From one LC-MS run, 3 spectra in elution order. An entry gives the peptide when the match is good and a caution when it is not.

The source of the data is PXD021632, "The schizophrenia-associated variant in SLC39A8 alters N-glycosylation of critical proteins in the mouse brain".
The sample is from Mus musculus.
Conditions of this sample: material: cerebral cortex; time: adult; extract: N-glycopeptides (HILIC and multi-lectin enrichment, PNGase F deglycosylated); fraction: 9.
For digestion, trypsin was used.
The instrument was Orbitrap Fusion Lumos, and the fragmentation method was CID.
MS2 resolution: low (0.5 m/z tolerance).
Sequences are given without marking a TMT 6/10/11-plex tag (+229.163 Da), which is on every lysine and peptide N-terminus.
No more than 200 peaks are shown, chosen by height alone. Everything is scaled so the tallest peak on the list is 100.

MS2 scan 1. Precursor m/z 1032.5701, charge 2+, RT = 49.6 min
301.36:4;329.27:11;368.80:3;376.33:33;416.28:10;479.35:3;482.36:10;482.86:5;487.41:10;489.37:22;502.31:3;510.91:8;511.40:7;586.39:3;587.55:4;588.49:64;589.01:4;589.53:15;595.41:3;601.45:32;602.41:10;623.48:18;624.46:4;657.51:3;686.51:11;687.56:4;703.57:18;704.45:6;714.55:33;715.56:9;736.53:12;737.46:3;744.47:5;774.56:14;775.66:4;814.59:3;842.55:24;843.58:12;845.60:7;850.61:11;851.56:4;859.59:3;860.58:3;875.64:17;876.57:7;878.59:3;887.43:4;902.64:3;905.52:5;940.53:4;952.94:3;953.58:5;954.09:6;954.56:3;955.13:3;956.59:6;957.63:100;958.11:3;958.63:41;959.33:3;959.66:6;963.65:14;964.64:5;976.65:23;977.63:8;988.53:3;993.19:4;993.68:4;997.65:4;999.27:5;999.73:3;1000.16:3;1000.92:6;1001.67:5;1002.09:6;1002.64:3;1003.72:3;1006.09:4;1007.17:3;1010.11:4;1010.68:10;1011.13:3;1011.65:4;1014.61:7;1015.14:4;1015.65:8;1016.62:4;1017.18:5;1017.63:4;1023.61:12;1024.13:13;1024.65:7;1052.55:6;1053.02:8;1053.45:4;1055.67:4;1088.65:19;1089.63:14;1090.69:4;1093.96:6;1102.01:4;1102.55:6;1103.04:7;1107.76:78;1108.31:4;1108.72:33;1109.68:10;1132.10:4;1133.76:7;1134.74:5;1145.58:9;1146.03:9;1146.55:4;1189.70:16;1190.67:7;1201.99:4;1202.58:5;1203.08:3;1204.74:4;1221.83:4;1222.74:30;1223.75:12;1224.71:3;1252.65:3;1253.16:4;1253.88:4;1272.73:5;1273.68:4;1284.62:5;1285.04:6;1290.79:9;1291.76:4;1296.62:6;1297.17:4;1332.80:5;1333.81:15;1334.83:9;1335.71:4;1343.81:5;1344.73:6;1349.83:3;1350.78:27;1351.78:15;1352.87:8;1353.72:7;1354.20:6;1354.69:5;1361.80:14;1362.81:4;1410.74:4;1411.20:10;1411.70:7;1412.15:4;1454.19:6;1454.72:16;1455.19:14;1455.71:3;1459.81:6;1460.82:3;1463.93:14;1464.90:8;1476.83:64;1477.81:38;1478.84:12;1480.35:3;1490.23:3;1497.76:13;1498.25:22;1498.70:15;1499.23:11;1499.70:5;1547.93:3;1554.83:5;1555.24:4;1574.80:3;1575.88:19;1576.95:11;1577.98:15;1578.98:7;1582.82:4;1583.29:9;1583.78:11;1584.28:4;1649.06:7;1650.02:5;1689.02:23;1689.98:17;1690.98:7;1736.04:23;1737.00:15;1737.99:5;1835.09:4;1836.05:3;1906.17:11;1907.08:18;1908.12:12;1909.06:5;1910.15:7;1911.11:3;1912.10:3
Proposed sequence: VSANIQN[Deamidated]MTTADVIK
Reliability: secure, 98%
Formula: C83[13C]8H156N20[15N]2O29S
Bonds covered: 14 of 14
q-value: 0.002
Protein match: Receptor-type tyrosine-protein phosphatase N2 (Ptprn2, P80560)
Location: 544-558
Order not shown by the fragments: none
Identified fragments: a1 at 301.36, b1 at 329.27, y1 at 376.33, b2 at 416.28, b3 at 487.41, y2 at 489.37, y3 at 588.49, b4 at 601.45, b4 isotope at 602.41, a5 or y4-NH3 at 686.51, y4 at 703.57, y4 isotope at 704.45, b5 at 714.55, b5 isotope at 715.56, y5 at 774.56, y5 isotope at 775.66, a6 at 814.59, b6 at 842.55, b6 isotope at 843.58, y6 at 875.64, y6 isotope at 876.57, b7-NH3 at 940.53, b7 at 957.63, y7 at 976.65, y7 isotope at 977.63, prec-H2O++ at 1023.61, b8 at 1088.65, b8 isotope at 1089.63, y8 at 1107.76, b9 at 1189.70, b9 isotope at 1190.67, y9-H2O at 1204.74, y9 at 1222.74, y9 isotope at 1223.75, b10-H2O at 1272.73, b10 at 1290.79, b10 isotope at 1291.76, y10-H2O at 1332.80, y10-NH3 or a11 at 1333.81, b11-H2O at 1343.81, b11-NH3 at 1344.73, y10 at 1350.78, y10 isotope at 1351.78, b11 at 1361.80, b11 isotope at 1362.81, b12-NH3 at 1459.81, b12-NH3 isotope at 1460.82, y11 at 1463.93, y11 isotope at 1464.90, b12 at 1476.83, b12 isotope at 1477.81, a13 at 1547.93, b13 at 1575.88, b13 isotope at 1576.95, y12 at 1577.98, y12 isotope at 1578.98, y13 at 1649.06, y13 isotope at 1650.02, b14 at 1689.02, b14 isotope at 1689.98, y14 at 1736.04, y14 isotope at 1737.00

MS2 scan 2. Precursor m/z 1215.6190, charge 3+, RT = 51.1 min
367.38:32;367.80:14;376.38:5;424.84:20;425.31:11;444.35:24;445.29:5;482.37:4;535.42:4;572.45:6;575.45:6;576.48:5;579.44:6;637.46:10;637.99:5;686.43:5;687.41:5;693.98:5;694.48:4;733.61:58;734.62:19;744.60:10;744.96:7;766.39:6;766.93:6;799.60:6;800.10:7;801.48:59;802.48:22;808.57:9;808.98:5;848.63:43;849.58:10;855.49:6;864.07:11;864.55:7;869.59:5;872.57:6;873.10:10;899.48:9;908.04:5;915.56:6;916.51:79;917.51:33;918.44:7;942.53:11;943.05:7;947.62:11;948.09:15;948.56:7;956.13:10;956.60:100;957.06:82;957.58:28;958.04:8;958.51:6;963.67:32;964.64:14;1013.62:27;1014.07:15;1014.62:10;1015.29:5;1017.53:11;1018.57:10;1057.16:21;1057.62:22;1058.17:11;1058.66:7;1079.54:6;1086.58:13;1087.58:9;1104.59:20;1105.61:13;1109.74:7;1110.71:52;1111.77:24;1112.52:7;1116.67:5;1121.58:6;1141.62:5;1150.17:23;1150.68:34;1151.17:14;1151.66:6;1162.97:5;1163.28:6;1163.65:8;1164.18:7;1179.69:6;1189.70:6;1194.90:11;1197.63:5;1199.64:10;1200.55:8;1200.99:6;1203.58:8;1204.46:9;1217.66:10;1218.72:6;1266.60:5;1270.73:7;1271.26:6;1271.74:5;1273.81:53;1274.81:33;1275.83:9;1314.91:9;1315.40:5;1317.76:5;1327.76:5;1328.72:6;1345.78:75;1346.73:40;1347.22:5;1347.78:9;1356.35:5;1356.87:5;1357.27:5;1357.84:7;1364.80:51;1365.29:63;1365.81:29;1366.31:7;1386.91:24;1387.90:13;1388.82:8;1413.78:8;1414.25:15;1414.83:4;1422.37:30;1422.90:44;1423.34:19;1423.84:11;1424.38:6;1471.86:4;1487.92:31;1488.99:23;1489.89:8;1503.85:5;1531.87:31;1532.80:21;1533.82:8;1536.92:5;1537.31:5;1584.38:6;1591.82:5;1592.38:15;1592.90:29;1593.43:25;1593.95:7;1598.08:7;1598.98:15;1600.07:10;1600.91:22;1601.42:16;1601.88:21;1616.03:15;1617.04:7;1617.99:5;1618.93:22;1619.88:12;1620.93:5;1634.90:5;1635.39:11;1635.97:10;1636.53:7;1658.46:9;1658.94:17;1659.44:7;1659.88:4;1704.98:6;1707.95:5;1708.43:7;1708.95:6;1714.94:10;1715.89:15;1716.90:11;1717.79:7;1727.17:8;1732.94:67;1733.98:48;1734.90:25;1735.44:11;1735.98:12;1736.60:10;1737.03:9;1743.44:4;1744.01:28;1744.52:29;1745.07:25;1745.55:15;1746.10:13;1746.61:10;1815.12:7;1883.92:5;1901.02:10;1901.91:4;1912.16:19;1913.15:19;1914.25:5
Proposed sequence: VDQNDN[Deamidated]TSLQWSNPAQQTLYFDDKK at M+1
Reliability: favoured, 70%
Other candidates: VDQNDN[Deamidated]TSLQWSNPAQ[Deamidated]QTLYFDDKK (outside chance, 5%); another sequence or form (outside chance, 25%)
Either deamidation, or the instrument picked a heavier isotope.
Identified fragments under the best match: y2++ at 367.38, y1 at 376.38, y3++ at 424.84, b2 at 444.35, b2 isotope at 445.29, b3 at 572.45, y6++ at 637.46, b4 at 686.43, y2 at 733.61, y2 isotope at 734.62, y8++ at 744.60, b5 at 801.48, b5 isotope at 802.48, y9++ at 808.57, y3 at 848.63, y3 isotope at 849.58, y10++ at 872.57, b6-NH3 at 899.48, b14++ at 915.56, b6 at 916.51, b6 isotope at 917.51, y12++ at 956.60, y4 at 963.67, y4 isotope at 964.64, y13++ at 1013.62, b7 at 1017.53, y14++ at 1057.16, b8-H2O at 1086.58, b8 at 1104.59, b8 isotope at 1105.61, y5 at 1110.71, y5 isotope at 1111.77, y15++ at 1150.17, b9-H2O at 1199.64, b9-H2O isotope at 1200.55, b9 at 1217.66, b9 isotope at 1218.72, y17++ at 1270.73, y6 at 1273.81, y6 isotope at 1274.81, b10-NH3 at 1328.72, b10 at 1345.78, b10 isotope at 1346.73, y19++ at 1364.80, y7 at 1386.91, y7 isotope at 1387.90, y20++ at 1422.37, y8 at 1487.92, y8 isotope at 1488.99, b11 at 1531.87, b11 isotope at 1532.80, y22++ at 1536.92, y9-NH3 at 1598.98, y9-NH3 isotope at 1600.07, y23++ at 1600.91, y9 at 1616.03, y9 isotope at 1617.04, b12 at 1618.93, b12 isotope at 1619.88, b24++ at 1634.90, y24++ at 1658.46, b13 at 1732.94, b13 isotope at 1733.98, y10 at 1744.01, y11 at 1815.12, b15 at 1901.02, b15 isotope at 1901.91, y12 at 1912.16, y12 isotope at 1913.15

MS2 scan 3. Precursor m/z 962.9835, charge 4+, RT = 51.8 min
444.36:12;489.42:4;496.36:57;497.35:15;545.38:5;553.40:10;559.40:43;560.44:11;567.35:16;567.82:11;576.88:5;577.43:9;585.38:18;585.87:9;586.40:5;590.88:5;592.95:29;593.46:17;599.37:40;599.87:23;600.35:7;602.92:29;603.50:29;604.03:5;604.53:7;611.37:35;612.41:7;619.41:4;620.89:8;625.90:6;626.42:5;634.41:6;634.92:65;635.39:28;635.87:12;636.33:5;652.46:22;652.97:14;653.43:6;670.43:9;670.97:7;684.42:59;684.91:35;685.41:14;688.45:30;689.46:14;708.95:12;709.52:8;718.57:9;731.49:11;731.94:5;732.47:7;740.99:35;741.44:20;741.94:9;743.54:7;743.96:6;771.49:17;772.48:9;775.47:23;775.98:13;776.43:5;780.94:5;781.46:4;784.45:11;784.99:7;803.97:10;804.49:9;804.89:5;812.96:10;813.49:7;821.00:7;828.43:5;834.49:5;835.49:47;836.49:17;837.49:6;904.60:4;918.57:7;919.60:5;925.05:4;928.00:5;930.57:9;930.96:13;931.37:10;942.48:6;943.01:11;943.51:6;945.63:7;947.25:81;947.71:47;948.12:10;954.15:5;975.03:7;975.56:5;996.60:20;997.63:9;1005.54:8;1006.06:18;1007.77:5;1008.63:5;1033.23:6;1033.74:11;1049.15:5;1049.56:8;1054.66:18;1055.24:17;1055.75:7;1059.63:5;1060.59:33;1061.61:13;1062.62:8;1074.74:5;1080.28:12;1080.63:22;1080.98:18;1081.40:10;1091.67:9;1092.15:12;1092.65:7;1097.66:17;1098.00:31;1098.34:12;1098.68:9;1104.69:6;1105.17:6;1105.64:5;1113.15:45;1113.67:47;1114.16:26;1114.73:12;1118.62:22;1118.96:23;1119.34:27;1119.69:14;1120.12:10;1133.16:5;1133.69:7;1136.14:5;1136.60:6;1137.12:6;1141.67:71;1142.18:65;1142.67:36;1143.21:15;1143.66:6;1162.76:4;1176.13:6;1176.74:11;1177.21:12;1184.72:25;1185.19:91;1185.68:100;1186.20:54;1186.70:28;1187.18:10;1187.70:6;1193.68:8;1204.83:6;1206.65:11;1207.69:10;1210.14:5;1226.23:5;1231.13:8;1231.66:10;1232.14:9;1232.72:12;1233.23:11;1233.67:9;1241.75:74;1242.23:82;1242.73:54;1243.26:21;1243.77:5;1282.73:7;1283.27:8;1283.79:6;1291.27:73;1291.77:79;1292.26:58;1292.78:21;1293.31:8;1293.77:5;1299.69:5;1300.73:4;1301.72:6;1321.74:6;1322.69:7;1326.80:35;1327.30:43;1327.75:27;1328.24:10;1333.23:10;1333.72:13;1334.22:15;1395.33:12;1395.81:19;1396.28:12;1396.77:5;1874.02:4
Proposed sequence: VDDEM[Oxidation]PQHAVLSGPNLFINNLN[Deamidated]KTDN[Deamidated]GTYR
Reliability: uncertain, 50%
Other candidates: VDDEM[Oxidation]PQHAVLSGPN[Deamidated]LFINNLNKTDN[Deamidated]GTYR (outside chance, 15%); VDDEM[Oxidation]PQHAVLSGPNLFINN[Deamidated]LNKTDN[Deamidated]GTYR (outside chance, 15%); VDDEM[Oxidation]PQHAVLSGPNLFIN[Deamidated]NLNKTDN[Deamidated]GTYR (outside chance, 15%)
The site of the modification is ambiguous.
Protein match: Cell adhesion molecule 1 (Cadm1, Q8R5M8)
Location: 286-315
Identified fragments under the best match: b2 at 444.36, y4 at 496.36, y4 isotope at 497.35, b3 at 559.40, b3 isotope at 560.44, b8++ at 599.37, y5 at 611.37, y5 isotope at 612.41, b9++ at 634.92, b4-H2O at 670.43, b10++ at 684.42, b4 at 688.45, b4 isotope at 689.46, b11++ at 740.99, b13++ at 812.96, b5 at 835.49, b5 isotope at 836.49, b15++ at 918.57, b16++ at 975.03, y15++ at 1007.77, b7 at 1060.59, b7 isotope at 1061.61, y27+++ at 1098.00, y17++ at 1113.15, y18++ at 1141.67, y8 at 1184.72, y19++ at 1185.19, y20++ at 1241.75, y21++ at 1291.27, y9 at 1299.69, y9 isotope at 1300.73, y22++ at 1326.80, b22++ at 1333.23, y23++ at 1395.33